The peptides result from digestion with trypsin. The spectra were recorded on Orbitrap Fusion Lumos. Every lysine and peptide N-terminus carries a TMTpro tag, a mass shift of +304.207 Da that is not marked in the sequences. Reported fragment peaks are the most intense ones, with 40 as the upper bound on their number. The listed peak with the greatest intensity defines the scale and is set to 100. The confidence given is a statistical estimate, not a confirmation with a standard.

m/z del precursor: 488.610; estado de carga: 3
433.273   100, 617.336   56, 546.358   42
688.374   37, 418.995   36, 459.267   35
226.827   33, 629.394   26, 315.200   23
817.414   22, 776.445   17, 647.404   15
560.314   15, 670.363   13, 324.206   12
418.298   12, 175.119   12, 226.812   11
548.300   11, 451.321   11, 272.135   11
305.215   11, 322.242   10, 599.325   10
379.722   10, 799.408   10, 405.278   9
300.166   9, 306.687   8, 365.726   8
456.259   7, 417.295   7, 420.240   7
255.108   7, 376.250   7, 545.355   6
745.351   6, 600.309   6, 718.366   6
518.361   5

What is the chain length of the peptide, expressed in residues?
Residues: 11.

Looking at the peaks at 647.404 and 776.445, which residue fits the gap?
Difference 129.041, in line with glutamate (E) (residue mass 129.043).

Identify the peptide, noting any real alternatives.
QLTEAGTGLNR
Probability: 99%

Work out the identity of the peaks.
175.119 (y1), 459.267 (y4), 560.314 (y5), 617.336 (y6), 688.374 (y7), 817.414 (y8), 433.273 (b1), 546.358 (b2), 647.404 (b3), 776.445 (b4), 272.135 (y2-NH3), 599.325 (y6-H2O), 600.309 (y6-NH3), 300.166 (y6-H2O++), 670.363 (y7-H2O), 799.408 (y8-H2O), 629.394 (b3-H2O), 405.278 (a1), 518.361 (a2), 305.215 (whole tag)

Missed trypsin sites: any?
Zero missed sites.

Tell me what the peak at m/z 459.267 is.
The ion y4 accounts for m/z 459.267: the last 4 residues (GLNR), charge 1+.

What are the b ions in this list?
b1, b2, b3 and b4.